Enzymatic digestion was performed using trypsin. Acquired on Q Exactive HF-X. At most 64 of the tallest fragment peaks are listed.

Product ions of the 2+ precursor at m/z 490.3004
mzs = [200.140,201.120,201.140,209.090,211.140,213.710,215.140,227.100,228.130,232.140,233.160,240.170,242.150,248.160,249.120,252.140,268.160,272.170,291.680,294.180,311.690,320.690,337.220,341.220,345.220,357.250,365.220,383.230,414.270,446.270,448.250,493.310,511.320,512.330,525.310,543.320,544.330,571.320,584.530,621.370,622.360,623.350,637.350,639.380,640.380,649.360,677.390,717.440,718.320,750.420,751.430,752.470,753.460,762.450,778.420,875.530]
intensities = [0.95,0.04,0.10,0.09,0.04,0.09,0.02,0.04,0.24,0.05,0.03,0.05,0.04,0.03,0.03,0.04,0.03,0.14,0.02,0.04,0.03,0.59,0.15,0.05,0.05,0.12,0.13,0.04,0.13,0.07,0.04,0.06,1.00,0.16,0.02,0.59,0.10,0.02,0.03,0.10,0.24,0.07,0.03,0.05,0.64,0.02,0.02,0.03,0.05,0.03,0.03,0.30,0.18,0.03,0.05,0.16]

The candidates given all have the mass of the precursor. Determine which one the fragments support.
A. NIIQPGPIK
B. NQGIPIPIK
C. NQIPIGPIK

Candidate A, NIIQPGPIK. The number of matched b and y ions is 8 for A, 2 for B and 3 for C.

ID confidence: 99%
Fragment assignments:
a2	200.140
b2	228.130
internal-IQ	242.150
b3	341.220
y3	357.250
internal-PGPI	365.220
y4	414.270
y5	511.320
y6-NH3	622.360
b6	623.350
y6	639.380
y7	752.470